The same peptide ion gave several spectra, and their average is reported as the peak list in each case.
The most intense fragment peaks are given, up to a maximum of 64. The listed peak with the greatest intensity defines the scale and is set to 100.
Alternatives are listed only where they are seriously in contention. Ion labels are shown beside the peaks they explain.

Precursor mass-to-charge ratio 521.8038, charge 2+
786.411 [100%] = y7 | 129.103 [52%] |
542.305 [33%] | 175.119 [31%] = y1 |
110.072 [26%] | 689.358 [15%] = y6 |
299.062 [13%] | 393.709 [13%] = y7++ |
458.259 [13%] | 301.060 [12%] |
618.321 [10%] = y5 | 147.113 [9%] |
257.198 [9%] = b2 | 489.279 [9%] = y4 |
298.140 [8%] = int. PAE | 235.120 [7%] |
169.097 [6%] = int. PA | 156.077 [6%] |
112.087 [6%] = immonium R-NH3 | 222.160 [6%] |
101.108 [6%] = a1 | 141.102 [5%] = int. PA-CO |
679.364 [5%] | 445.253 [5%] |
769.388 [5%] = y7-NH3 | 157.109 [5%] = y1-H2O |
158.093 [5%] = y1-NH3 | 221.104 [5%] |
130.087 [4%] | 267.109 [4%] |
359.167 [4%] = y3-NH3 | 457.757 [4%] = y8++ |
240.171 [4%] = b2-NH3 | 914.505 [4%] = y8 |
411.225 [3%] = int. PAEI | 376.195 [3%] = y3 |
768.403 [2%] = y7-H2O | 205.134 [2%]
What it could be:
  KKPAEINSR (99%)
PTMs: none
Formula: C44H79N15O14
Calculated monoisotopic mass: 1041.5931 Da
Share of listed intensity explained: 56%
Backbone bonds with an ion: 7 of 8
Organism: Escherichia coli

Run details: Source organism: Escherichia coli. Fragmentation = HCD.